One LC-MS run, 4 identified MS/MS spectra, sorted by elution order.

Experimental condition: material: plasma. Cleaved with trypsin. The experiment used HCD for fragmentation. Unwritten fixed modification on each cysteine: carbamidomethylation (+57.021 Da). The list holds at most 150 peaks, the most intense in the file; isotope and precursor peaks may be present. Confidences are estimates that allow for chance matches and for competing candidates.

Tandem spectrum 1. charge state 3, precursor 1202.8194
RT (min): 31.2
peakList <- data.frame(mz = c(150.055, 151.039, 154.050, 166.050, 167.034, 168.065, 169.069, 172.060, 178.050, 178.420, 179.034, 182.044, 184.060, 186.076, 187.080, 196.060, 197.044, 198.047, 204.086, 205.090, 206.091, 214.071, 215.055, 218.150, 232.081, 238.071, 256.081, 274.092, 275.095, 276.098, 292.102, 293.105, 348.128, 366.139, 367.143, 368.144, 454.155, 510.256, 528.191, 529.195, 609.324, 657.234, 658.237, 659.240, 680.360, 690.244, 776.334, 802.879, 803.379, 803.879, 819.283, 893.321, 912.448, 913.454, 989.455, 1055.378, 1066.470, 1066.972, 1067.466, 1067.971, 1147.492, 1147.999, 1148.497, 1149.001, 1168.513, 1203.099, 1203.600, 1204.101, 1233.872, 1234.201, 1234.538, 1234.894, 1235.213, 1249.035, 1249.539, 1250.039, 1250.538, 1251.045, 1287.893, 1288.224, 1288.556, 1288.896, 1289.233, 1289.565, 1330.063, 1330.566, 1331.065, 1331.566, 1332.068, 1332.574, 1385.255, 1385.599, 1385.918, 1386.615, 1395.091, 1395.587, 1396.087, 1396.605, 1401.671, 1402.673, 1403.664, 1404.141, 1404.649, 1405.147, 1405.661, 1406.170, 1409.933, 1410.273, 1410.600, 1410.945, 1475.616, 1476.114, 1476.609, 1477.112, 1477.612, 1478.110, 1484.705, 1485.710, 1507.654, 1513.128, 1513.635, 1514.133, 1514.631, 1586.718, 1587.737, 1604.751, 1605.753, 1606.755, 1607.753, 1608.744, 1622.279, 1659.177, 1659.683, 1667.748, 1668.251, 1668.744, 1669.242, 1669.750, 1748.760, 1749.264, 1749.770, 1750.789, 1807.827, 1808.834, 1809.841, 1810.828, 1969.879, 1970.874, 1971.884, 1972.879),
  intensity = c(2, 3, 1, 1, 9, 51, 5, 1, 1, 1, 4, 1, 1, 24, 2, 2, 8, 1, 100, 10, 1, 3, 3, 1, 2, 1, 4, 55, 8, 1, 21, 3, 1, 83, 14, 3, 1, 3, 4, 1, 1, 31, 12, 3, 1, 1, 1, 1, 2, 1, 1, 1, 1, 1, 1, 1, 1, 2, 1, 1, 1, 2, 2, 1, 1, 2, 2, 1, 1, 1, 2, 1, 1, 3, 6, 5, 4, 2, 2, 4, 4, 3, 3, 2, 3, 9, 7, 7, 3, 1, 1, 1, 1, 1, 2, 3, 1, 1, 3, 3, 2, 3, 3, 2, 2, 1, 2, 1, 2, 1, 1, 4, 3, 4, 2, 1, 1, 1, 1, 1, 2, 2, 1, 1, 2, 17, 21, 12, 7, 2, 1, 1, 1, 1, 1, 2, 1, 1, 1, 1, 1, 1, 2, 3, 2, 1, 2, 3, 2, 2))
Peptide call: FLN(HexNAc4Hex5NeuAc2)DTMAVYEAK - 90%
Theoretical neutral mass: 3605.4370 Da | Explained intensity: 72% | Cleavages seen: 4 of 11 | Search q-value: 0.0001 | Precursor neutral mass: 3605.436 Da
Assignments: 218.150 is y2+, 510.256 is y4+, 609.324 is y5+, 680.360 is y6+, 776.334 is b7-NH3+, 168.065 is ox HexNAc-2H2O, 186.076 is ox HexNAc-H2O, 204.086 is ox HexNAc, 274.092 is ox NeuAc-H2O, 292.102 is ox NeuAc, 366.139 is ox HexHexNAc, 528.191 is ox Hex2HexNAc, 657.234 is ox HexHexNAcNeuAc, 1066.470 is Y4++, 1147.492 is Y5++, 1401.671 is Y0+, 1604.751 is Y1+, 1807.827 is Y2+, 1969.879 is Y3+, 169.069 is ox HexNAc-2H2O iso1, 187.080 is ox HexNAc-H2O iso1, 205.090 is ox HexNAc iso1, 206.091 is ox HexNAc iso2, 275.095 is ox NeuAc-H2O iso1, 276.098 is ox NeuAc-H2O iso2, 293.105 is ox NeuAc iso1, 367.143 is ox HexHexNAc iso1, 368.144 is ox HexHexNAc iso2, 529.195 is ox Hex2HexNAc iso1, 658.237 is ox HexHexNAcNeuAc iso1, 659.240 is ox HexHexNAcNeuAc iso2, 1066.972 is Y4++ iso1, 1067.466 is Y4++ iso2, 1067.971 is Y4++ iso3, 1147.999 is Y5++ iso1, 1148.497 is Y5++ iso2, 1149.001 is Y5++ iso3, 1402.673 is Y0+ iso1, 1403.664 is Y0+ iso2, 1605.753 is Y1+ iso1, 1606.755 is Y1+ iso2, 1607.753 is Y1+ iso3, 1808.834 is Y2+ iso1, 1809.841 is Y2+ iso2, 1970.874 is Y3+ iso1, 1971.884 is Y3+ iso2, 1972.879 is Y3+ iso3

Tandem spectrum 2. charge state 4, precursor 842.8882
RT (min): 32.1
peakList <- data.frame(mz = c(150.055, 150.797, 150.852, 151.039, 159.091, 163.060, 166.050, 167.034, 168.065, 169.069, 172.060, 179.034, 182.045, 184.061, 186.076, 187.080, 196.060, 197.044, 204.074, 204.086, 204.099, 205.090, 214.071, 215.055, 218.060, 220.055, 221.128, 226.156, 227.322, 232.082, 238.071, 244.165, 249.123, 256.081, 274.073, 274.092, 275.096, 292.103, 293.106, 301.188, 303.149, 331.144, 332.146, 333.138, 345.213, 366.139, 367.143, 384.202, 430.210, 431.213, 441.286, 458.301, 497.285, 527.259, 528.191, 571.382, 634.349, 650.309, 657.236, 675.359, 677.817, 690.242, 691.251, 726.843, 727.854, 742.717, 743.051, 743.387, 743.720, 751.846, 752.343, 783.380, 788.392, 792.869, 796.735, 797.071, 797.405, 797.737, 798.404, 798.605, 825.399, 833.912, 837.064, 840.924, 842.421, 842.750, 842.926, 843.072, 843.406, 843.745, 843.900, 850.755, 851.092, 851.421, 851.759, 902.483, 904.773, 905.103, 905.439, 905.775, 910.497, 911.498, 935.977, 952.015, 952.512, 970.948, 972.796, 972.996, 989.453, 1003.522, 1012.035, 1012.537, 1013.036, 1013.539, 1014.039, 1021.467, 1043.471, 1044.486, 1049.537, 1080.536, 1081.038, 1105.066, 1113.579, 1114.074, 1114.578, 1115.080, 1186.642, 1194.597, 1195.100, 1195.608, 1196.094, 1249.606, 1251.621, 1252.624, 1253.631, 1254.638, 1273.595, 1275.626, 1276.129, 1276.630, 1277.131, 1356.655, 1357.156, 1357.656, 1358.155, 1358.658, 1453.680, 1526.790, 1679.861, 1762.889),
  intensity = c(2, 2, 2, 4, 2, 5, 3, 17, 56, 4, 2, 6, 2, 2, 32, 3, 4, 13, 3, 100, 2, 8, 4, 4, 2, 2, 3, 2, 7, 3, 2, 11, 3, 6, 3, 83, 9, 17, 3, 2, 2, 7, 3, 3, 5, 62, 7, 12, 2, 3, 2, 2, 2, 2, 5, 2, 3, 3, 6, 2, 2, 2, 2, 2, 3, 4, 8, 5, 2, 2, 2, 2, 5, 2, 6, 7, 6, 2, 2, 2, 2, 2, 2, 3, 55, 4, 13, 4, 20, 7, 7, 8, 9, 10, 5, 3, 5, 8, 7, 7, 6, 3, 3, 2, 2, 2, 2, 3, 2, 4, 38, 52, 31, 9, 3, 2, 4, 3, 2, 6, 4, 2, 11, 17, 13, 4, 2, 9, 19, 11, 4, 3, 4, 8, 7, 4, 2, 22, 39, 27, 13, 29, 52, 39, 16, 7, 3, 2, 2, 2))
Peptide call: VFHIHN(HexNAc3Hex4NeuAc1)ESWVLLTPK - 90%
Theoretical neutral mass: 3367.5229 Da | Explained intensity: 72% | Cleavages seen: 6 of 14 | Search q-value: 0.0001 | Precursor neutral mass: 3367.524 Da
Assignments: 244.165 is y2+, 345.213 is y3+, 571.382 is y5+, 1186.642 is y10+, 384.202 is b3+, 497.285 is b4+, 634.349 is b5+, 1249.606 is b10+, 226.156 is y2-H2O+, 430.210 is b7-H2O++, 168.065 is ox HexNAc-2H2O, 186.076 is ox HexNAc-H2O, 204.086 is ox HexNAc, 274.092 is ox NeuAc-H2O, 292.103 is ox NeuAc, 366.139 is ox HexHexNAc, 528.191 is ox Hex2HexNAc, 657.236 is ox HexHexNAcNeuAc, 742.717 is Y2+++, 796.735 is Y3+++, 850.755 is Y4+++, 904.773 is Y5+++, 910.497 is Y0++, 1012.035 is Y1++, 1113.579 is Y2++, 1194.597 is Y3++, 1275.626 is Y4++, 1356.655 is Y5++, 159.091 is immonium W, 169.069 is ox HexNAc-2H2O iso1, 187.080 is ox HexNAc-H2O iso1, 205.090 is ox HexNAc iso1, 275.096 is ox NeuAc-H2O iso1, 293.106 is ox NeuAc iso1, 367.143 is ox HexHexNAc iso1, 743.051 is Y2+++ iso1, 743.387 is Y2+++ iso2, 743.720 is Y2+++ iso3, 797.071 is Y3+++ iso1, 797.405 is Y3+++ iso2, 797.737 is Y3+++ iso3, 851.092 is Y4+++ iso1, 851.421 is Y4+++ iso2, 851.759 is Y4+++ iso3, 905.103 is Y5+++ iso1, 905.439 is Y5+++ iso2, 905.775 is Y5+++ iso3, 1012.537 is Y1++ iso1, 1013.036 is Y1++ iso2, 1013.539 is Y1++ iso3, 1114.074 is Y2++ iso1, 1114.578 is Y2++ iso2, 1115.080 is Y2++ iso3, 1195.100 is Y3++ iso1, 1195.608 is Y3++ iso2, 1276.129 is Y4++ iso1, 1276.630 is Y4++ iso2, 1277.131 is Y4++ iso3, 1357.156 is Y5++ iso1, 1357.656 is Y5++ iso2, 1358.155 is Y5++ iso3

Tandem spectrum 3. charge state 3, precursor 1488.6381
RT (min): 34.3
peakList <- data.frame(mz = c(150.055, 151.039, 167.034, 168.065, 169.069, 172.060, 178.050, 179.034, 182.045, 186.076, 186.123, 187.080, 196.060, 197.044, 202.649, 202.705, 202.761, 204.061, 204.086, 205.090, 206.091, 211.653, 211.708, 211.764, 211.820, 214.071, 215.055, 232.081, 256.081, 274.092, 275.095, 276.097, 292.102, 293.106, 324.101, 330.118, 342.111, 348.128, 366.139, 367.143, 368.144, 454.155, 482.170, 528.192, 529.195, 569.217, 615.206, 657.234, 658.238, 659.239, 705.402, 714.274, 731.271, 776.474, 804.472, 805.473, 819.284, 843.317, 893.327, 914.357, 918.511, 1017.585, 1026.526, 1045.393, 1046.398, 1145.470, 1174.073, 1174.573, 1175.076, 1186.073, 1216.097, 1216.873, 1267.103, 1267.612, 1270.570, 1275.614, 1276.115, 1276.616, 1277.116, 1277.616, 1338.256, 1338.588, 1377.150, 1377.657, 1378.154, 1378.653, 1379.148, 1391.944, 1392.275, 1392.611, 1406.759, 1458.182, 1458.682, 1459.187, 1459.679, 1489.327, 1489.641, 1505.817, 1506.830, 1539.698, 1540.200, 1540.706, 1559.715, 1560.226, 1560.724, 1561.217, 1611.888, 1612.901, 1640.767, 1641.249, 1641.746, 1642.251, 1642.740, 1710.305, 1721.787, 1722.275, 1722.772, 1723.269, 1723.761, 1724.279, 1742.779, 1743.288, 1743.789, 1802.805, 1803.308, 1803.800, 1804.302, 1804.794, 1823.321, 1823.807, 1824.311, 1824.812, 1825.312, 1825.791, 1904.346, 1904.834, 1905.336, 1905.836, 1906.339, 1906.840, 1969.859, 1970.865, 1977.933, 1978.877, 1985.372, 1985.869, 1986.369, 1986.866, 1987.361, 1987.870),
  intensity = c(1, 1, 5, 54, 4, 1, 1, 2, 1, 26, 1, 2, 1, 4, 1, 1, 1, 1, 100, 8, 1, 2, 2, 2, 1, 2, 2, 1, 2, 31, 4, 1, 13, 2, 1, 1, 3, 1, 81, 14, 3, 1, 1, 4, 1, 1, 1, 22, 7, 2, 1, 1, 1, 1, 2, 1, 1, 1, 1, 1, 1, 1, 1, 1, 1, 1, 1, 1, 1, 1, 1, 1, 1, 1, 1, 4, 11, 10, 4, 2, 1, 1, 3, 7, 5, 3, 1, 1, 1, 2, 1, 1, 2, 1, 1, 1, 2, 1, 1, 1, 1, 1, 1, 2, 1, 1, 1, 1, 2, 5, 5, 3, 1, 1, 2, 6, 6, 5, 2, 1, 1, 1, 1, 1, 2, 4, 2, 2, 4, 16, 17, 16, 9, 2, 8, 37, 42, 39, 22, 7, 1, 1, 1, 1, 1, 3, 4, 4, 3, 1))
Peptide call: LAGKPTHVN(HexNAc5Hex5NeuAc1)VSVVMAEVDGTCY - 90%
Theoretical neutral mass: 4462.8912 Da | Explained intensity: 55% | Cleavages seen: 8 of 21 | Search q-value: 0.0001 | Precursor neutral mass: 4462.892 Da
Assignments: 342.111 is y2+, 615.206 is y5+, 714.274 is y6+, 914.357 is y8+, 1045.393 is y9+, 705.402 is b7+, 804.472 is b8+, 918.511 is b9+, 324.101 is y2-H2O+, 482.170 is y4-H2O+, 776.474 is a8+, 168.065 is ox HexNAc-2H2O, 186.076 is ox HexNAc-H2O, 204.086 is ox HexNAc, 274.092 is ox NeuAc-H2O, 292.102 is ox NeuAc, 366.139 is ox HexHexNAc, 528.192 is ox Hex2HexNAc, 657.234 is ox HexHexNAcNeuAc, 1275.614 is Y1++, 1377.150 is Y2++, 186.123 is internal GK, 169.069 is ox HexNAc-2H2O iso1, 187.080 is ox HexNAc-H2O iso1, 205.090 is ox HexNAc iso1, 206.091 is ox HexNAc iso2, 275.095 is ox NeuAc-H2O iso1, 276.097 is ox NeuAc-H2O iso2, 293.106 is ox NeuAc iso1, 367.143 is ox HexHexNAc iso1, 368.144 is ox HexHexNAc iso2, 529.195 is ox Hex2HexNAc iso1, 658.238 is ox HexHexNAcNeuAc iso1, 659.239 is ox HexHexNAcNeuAc iso2, 805.473 is b8+ iso1, 1046.398 is y9+ iso1, 1276.115 is Y1++ iso1, 1276.616 is Y1++ iso2, 1277.116 is Y1++ iso3, 1377.657 is Y2++ iso1, 1378.154 is Y2++ iso2, 1378.653 is Y2++ iso3

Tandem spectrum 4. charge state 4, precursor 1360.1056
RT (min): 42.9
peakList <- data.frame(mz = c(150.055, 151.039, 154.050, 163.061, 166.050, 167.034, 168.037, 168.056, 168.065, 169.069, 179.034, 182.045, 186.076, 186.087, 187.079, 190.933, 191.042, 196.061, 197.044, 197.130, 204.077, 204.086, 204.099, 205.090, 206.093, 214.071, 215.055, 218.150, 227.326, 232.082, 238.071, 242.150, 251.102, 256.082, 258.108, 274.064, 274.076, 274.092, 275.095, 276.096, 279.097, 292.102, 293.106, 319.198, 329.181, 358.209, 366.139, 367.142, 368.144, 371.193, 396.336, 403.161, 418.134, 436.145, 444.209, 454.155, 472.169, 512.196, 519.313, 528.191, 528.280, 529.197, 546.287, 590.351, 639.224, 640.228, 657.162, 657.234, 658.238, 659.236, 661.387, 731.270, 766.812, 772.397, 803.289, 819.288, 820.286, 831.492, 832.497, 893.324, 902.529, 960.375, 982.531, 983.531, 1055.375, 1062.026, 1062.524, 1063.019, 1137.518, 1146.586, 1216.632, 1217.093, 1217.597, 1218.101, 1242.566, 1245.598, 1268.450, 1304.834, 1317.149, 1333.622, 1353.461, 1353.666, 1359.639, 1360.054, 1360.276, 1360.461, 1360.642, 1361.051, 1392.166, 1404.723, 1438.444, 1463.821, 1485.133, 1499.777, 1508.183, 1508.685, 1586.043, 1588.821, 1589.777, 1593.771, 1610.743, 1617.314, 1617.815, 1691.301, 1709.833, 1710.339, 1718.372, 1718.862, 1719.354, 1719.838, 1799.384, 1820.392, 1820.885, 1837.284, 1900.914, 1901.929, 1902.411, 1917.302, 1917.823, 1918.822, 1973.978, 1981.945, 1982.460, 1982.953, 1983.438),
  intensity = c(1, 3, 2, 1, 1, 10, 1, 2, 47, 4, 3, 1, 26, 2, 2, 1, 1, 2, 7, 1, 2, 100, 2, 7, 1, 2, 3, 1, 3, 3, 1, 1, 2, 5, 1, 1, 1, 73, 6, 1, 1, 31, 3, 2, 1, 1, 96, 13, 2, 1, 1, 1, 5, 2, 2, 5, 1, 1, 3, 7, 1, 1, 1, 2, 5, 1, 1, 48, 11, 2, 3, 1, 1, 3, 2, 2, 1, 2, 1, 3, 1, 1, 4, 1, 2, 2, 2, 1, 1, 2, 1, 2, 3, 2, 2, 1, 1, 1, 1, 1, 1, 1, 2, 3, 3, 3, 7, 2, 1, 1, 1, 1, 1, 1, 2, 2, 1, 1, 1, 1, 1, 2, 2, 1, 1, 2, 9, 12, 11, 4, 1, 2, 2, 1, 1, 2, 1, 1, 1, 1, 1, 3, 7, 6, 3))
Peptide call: IQSPLFTLDANADIGNGTTSANEAGIAASITAK with an N-glycan of about 2205 Da, composition not settled - 90%
Precursor neutral mass: 5436.393 Da
Assignments: 218.150 is y2+, 319.198 is y3+, 519.313 is y5+, 590.351 is y6+, 661.387 is y7+, 831.492 is y9+, 902.529 is y10+, 1404.723 is y15+, 242.150 is b2+, 1499.777 is b14+, 1709.833 is b17-H2O+, 168.065 is ox HexNAc-2H2O, 186.076 is ox HexNAc-H2O, 204.086 is ox HexNAc, 274.092 is ox NeuAc-H2O, 292.102 is ox NeuAc, 366.139 is ox HexHexNAc, 528.191 is ox Hex2HexNAc, 657.234 is ox HexHexNAcNeuAc, 1718.372 is Y1++, 1900.914 is Y3++, 1981.945 is Y4++, 186.087 is internal AN, 258.108 is internal EAG, 371.193 is internal EAGI, 169.069 is ox HexNAc-2H2O iso1, 187.079 is ox HexNAc-H2O iso1, 205.090 is ox HexNAc iso1, 206.093 is ox HexNAc iso2, 275.095 is ox NeuAc-H2O iso1, 276.096 is ox NeuAc-H2O iso2, 293.106 is ox NeuAc iso1, 367.142 is ox HexHexNAc iso1, 368.144 is ox HexHexNAc iso2, 529.197 is ox Hex2HexNAc iso1, 658.238 is ox HexHexNAcNeuAc iso1, 659.236 is ox HexHexNAcNeuAc iso2, 832.497 is y9+ iso1, 1718.862 is Y1++ iso1, 1719.354 is Y1++ iso2, 1982.460 is Y4++ iso1, 1982.953 is Y4++ iso2, 1983.438 is Y4++ iso3